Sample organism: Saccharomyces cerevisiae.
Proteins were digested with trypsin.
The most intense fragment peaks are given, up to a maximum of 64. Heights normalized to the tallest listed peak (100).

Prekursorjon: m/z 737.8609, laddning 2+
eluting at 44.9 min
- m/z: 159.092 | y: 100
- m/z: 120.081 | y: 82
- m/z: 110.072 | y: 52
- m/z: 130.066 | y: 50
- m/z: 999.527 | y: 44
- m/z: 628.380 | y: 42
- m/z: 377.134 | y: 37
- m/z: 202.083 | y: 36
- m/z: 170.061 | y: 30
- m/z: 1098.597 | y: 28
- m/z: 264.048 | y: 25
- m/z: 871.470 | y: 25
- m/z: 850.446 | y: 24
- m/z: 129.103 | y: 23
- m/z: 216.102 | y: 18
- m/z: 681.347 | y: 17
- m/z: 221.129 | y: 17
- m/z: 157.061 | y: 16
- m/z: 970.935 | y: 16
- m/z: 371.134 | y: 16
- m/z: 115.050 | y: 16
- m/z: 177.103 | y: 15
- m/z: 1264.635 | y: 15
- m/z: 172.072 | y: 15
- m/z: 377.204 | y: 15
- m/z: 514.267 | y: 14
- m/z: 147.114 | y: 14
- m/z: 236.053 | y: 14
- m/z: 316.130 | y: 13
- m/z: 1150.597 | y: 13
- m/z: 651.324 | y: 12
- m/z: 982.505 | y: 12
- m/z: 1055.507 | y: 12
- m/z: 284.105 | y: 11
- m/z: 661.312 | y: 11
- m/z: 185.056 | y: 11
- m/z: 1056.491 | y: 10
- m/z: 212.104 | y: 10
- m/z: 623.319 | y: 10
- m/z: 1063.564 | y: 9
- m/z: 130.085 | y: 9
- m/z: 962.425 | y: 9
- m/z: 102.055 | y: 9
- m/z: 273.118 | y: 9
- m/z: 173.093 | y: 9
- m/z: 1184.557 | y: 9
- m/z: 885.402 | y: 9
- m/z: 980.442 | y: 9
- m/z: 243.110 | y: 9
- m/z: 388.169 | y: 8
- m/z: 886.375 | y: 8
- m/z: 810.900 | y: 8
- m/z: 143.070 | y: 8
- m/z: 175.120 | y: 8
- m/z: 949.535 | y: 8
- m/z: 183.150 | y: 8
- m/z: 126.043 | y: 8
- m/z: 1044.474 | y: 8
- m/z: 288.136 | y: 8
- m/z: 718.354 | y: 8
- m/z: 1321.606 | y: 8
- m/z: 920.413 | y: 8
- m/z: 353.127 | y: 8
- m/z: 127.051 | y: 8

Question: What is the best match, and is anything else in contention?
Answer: NC[Methylthio]LVQNEPGVLSR (prob. 0.99)

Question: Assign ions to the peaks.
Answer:
- y9, 999.53
- y6, 628.38
- b3, 377.13
- y10, 1098.60
- b2, 264.05
- y8, 871.47
- a2, 236.05
- y9-NH3, 982.51
- imm E, 102.06
- y1, 175.12

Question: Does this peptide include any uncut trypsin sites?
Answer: None present.